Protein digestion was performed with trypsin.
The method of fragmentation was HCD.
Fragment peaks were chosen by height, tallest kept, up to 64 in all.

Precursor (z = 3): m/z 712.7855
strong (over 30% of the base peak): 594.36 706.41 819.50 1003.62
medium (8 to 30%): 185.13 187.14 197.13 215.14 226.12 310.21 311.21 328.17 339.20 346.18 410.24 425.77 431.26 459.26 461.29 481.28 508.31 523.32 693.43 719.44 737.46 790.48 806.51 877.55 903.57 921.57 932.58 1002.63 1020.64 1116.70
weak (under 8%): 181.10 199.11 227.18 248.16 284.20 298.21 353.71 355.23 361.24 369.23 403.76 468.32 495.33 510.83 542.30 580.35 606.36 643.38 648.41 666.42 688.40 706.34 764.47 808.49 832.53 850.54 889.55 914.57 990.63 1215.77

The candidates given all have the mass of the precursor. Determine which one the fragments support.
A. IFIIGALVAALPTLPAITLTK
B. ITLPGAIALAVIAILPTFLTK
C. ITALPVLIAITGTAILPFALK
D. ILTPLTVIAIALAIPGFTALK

(B)

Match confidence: 99%
Interpreted peaks: 181.10 internal-PT-18, 185.13 internal-AI, 187.14 a(2), 197.13 b(2)-18, 199.11 internal-PT, 215.14 b(2), 226.12 internal-PGA, 227.18 internal-IL, 248.16 y(2), 284.20 internal-LAV, 298.21 internal-IAL, 310.21 b(3)-18, 328.17 internal-PTF-18, 339.20 internal-LPGA, 346.18 internal-PTF, 353.71 y(6)^2+, 355.23 internal-ALAV, 361.24 y(3), 410.24 internal-PGAIA, 459.26 internal-LPTF, 508.31 y(4), 523.32 internal-PGAIAL, 648.41 b(7)-18, 666.42 b(7), 688.40 y(6)-18, 706.41 y(6), 719.44 b(8)-18, 737.46 b(8), 819.50 y(7), 832.53 b(9)-18, 850.54 b(9), 903.57 b(10)-18, 914.57 y(8)-18, 921.57 b(10), 932.58 y(8), 1002.63 b(11)-18, 1003.62 y(9), 1020.64 b(11), 1116.70 y(10), 1215.77 y(11)